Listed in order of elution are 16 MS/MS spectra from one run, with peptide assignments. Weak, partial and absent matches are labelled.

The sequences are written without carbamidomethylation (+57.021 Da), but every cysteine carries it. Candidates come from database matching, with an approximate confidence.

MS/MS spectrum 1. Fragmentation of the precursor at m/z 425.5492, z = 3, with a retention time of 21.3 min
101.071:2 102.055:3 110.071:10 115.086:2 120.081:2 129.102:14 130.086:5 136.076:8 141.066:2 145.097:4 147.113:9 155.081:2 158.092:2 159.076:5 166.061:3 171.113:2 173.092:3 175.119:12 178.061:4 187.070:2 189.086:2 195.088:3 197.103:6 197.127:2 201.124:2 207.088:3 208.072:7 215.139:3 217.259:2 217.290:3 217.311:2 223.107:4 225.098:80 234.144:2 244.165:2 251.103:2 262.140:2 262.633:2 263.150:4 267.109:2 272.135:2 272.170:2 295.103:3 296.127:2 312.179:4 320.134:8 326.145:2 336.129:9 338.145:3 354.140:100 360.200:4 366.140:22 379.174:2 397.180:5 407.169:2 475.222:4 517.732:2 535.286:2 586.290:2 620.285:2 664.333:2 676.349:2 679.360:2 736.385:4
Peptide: no reliable match

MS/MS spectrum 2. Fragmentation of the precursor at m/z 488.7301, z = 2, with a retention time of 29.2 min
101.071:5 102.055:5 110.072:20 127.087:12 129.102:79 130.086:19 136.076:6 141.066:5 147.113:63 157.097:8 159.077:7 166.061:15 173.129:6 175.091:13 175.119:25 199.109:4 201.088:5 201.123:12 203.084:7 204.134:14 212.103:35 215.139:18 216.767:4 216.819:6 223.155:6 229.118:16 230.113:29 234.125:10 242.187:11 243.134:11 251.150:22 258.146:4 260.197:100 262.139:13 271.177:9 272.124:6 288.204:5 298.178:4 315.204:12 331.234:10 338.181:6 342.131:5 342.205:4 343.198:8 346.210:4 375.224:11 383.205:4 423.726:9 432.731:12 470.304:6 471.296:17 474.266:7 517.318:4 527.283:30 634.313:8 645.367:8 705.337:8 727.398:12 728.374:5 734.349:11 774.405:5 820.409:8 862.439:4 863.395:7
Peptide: none found

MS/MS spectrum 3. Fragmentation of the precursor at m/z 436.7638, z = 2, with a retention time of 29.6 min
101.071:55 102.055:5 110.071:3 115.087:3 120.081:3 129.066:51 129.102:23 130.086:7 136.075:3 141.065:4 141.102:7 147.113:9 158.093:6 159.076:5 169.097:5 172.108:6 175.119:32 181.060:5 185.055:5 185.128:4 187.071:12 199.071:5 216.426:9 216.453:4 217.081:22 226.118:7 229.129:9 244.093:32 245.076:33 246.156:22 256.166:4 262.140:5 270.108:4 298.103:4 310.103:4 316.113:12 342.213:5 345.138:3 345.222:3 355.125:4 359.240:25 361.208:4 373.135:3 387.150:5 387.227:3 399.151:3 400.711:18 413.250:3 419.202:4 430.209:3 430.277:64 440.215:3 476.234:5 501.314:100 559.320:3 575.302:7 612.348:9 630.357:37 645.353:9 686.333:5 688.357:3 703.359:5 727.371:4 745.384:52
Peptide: ESLLAALR (60%); or something else (40%)
Labelled peaks:
mz,ion
102.055,a1+
158.093,y1-NH3+
175.119,y1+
199.071,b2-H2O+
217.081,b2+
256.166,int. LAA
342.213,y3-NH3+
359.240,y3+
413.250,y4-NH3+
430.277,y4+
Probable co-eluting peptide: APQVDVDK, 2+, precursor 436.23. Ions: y1+ 147.113, b2+ 169.097, y2+ 262.140, y3+ 361.208, y4+ 476.234, y5+ 575.302, y6+ 703.359

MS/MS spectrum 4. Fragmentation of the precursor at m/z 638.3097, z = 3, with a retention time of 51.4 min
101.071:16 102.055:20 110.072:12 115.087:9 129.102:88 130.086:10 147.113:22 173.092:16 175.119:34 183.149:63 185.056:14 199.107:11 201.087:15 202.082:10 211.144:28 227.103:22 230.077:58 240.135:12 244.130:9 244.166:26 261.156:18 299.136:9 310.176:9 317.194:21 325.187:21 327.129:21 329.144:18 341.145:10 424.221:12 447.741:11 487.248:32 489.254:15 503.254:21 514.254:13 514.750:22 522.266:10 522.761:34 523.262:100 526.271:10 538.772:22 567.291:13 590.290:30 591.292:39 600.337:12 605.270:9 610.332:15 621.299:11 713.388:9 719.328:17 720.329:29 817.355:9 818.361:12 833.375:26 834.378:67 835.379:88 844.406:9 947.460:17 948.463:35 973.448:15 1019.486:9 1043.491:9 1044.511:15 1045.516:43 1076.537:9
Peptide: unknown
Several fragments fit a peptide of similar m/z: DNPLNEGTDAAR, 2+, precursor 636.79. Ions: y1+ 175.119, b2+ 230.077, y3+ 317.194, b3+ 327.129, y6+ 590.290, y7+ 719.328, y8+ 833.375

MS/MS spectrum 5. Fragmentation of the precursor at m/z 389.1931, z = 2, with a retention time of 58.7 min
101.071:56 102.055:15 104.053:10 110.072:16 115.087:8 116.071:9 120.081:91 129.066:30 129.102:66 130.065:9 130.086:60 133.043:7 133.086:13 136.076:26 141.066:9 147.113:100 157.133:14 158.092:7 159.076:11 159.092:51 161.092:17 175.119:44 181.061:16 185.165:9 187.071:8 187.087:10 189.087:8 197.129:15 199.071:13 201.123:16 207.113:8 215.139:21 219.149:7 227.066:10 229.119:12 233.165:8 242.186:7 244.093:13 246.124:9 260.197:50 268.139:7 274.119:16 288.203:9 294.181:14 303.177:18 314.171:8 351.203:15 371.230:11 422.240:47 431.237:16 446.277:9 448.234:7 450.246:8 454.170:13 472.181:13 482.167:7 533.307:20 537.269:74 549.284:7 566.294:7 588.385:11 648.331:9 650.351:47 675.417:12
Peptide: unidentified

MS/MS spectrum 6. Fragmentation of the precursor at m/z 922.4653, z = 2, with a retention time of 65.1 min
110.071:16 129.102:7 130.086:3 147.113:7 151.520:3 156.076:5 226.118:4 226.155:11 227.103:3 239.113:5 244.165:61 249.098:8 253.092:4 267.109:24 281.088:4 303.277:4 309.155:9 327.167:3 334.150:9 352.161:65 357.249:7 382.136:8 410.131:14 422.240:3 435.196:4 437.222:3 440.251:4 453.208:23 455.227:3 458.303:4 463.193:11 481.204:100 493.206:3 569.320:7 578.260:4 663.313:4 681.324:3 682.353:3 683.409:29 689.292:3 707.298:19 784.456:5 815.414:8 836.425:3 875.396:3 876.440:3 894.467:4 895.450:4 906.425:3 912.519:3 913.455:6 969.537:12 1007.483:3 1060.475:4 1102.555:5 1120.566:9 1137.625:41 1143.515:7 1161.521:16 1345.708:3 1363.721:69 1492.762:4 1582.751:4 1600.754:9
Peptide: unassigned

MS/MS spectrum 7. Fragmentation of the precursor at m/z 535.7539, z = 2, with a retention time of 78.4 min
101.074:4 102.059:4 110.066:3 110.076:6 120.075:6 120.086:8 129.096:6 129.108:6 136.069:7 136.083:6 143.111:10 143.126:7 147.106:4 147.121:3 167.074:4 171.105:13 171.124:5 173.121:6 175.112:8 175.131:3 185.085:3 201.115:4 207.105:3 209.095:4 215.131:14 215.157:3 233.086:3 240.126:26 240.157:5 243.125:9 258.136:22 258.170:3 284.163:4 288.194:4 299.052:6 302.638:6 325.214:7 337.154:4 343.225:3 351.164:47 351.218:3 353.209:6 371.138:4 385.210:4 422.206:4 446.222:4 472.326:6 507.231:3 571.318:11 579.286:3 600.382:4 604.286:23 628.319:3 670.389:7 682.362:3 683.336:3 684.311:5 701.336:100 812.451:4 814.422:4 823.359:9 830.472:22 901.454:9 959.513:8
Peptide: unassigned
Several fragments fit a peptide of similar m/z: GLSLPPACTR, 2+, precursor 536.28. Ions: y4+ 507.231, y5+ 604.286, y6+ 701.336, y7+ 814.422, y8+ 901.454

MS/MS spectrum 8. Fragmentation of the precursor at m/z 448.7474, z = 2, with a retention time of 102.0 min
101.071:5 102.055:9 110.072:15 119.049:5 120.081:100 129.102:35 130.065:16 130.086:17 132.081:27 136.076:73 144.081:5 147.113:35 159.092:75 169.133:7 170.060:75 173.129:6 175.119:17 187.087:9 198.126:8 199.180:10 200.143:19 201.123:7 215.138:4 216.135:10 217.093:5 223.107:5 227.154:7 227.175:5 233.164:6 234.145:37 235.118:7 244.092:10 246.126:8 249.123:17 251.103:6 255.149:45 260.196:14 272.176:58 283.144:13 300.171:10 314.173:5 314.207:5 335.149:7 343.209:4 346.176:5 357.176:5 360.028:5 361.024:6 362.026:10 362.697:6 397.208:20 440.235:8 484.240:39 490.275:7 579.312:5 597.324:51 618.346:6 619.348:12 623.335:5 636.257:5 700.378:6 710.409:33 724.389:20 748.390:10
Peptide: WRPNAPR (60%); or something else (40%)
Labelled peaks:
mz,ion
159.092,immonium W
175.119,y1+
255.149,y2-NH3+
272.176,y2+
343.209,y3+
440.235,b3+
710.409,y6+

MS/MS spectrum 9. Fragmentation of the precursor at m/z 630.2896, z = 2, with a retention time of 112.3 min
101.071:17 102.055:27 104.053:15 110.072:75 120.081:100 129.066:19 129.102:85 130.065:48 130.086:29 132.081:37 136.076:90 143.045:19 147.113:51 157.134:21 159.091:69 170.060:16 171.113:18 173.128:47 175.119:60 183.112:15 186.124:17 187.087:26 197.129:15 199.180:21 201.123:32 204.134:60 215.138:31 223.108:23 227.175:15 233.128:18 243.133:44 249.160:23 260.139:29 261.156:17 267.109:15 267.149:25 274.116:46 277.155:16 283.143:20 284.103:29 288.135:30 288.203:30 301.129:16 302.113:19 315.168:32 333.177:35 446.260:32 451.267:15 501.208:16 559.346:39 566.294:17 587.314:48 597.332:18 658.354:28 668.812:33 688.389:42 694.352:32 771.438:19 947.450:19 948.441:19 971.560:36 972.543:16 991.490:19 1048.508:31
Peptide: unassigned

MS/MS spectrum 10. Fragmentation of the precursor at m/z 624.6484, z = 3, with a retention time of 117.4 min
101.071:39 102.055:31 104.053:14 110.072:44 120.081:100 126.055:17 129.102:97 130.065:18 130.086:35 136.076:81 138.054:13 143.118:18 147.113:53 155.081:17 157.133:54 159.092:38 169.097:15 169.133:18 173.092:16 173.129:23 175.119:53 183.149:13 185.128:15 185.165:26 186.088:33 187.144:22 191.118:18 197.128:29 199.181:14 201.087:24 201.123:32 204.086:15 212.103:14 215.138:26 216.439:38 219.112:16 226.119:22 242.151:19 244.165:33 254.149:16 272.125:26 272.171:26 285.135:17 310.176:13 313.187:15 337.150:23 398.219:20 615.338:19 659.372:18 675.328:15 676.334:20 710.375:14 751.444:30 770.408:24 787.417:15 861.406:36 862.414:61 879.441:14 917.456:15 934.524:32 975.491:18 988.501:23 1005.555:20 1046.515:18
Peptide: unknown

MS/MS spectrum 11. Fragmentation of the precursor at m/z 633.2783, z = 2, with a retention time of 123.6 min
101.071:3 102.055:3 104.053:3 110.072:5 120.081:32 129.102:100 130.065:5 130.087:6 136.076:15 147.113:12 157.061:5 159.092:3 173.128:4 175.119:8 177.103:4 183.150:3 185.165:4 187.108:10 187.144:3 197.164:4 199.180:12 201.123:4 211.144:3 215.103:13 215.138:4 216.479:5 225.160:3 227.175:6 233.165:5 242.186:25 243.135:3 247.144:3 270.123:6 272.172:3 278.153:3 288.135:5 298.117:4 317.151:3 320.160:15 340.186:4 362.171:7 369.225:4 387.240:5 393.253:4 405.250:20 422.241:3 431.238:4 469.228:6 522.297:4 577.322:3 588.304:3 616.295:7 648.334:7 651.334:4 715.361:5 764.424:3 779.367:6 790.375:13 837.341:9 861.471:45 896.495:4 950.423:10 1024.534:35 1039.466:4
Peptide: no confident match
Several fragments fit a peptide of similar m/z: LKYPLEEFVK, 2+, precursor 633.36. Ions: y1+ 147.113, b2+ 242.186, y3+ 393.253, b3+ 405.250, y5+ 651.334, y6+ 764.424, y7+ 861.471, y8+ 1024.534

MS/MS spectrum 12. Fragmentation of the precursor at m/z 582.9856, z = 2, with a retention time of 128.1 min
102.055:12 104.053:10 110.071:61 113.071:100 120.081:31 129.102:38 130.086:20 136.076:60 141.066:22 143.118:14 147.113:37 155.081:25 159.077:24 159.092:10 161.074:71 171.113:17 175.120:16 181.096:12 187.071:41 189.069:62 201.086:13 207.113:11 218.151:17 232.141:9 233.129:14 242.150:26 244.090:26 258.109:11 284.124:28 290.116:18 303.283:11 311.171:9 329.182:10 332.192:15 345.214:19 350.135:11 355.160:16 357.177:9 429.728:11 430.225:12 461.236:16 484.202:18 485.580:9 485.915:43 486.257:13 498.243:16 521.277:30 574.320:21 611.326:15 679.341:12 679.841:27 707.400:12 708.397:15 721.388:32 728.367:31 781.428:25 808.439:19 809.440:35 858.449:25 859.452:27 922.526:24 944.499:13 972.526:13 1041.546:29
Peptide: no confident match
Several fragments fit a peptide of similar m/z: GMTPGEAEIHFLENAK, 3+, precursor 581.95. Ions: y1+ 147.113, b2+ 189.069, y2+ 218.151, b3+ 290.116, y3+ 332.192, y4+ 461.236, y5+ 574.320, y6+ 721.388, y7+ 858.449

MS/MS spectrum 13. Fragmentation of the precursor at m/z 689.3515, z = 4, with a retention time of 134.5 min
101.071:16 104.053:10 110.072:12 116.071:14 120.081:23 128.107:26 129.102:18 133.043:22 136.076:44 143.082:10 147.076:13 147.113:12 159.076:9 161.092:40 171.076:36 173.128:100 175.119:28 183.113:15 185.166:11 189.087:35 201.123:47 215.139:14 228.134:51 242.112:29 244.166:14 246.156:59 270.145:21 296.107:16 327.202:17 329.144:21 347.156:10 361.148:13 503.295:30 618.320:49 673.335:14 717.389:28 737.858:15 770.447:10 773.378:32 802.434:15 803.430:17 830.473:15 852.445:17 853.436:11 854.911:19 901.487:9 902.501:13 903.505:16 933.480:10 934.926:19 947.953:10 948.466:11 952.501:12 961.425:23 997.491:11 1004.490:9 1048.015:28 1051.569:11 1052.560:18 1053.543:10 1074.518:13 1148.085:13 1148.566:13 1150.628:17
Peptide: no reliable match

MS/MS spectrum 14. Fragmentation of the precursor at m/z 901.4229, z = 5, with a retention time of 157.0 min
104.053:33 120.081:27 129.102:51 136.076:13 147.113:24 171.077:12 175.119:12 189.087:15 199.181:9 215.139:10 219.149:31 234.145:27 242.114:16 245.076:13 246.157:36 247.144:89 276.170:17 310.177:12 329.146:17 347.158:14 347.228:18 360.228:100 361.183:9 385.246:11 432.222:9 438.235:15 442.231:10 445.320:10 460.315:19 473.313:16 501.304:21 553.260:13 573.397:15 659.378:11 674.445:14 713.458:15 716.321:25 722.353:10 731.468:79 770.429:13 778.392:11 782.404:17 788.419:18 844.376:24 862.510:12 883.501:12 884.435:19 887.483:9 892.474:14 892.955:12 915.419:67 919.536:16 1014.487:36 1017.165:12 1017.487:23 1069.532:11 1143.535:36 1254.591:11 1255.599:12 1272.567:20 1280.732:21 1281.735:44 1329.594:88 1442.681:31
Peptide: no confident match

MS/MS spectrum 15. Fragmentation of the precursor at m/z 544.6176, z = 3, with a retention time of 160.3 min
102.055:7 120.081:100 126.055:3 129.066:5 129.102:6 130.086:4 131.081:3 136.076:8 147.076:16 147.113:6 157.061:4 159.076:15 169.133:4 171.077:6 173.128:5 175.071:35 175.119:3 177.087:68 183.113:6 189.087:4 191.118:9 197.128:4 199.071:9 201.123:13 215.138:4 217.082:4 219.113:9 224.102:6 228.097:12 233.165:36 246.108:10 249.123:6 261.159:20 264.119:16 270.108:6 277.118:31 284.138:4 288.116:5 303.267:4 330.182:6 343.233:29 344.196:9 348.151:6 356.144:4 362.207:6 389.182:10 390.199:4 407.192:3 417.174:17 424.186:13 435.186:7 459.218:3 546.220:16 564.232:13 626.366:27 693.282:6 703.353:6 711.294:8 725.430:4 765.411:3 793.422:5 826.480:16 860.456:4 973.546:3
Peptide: no reliable match
Several fragments fit a peptide of similar m/z: LFTVPWPVK, 2+, precursor 543.82. Ions: y1+ 147.113, b2+ 261.159, y3+ 343.233, b3+ 362.207, y5+ 626.366, y6+ 725.430, y7+ 826.480, y8+ 973.546

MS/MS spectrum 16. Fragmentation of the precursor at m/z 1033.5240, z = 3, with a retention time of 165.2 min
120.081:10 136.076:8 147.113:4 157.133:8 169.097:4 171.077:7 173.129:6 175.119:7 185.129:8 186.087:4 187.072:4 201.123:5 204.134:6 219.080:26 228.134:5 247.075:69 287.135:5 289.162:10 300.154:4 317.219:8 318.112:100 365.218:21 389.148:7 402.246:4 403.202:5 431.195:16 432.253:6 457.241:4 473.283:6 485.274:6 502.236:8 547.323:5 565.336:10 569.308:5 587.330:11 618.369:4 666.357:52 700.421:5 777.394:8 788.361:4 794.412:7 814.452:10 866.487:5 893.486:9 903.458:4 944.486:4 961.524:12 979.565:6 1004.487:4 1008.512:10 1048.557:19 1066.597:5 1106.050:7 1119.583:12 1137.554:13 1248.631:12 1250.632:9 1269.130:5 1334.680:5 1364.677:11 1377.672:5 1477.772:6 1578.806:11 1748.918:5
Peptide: unknown

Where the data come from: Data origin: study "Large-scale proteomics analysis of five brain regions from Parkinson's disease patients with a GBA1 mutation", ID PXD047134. The biological material was derived from Homo sapiens. Tissue lysed in 5% SDS, S-Trap digestion with trypsin, nanoUPLC C18 (T3 HSS) 150 min gradient, Q Exactive HFX, data-dependent acquisition Top20. Sample conditions: material: brain tissue; clinical group: idiopathic Parkinson's disease. The proteins were cleaved with trypsin. Fragmentation technique: HCD.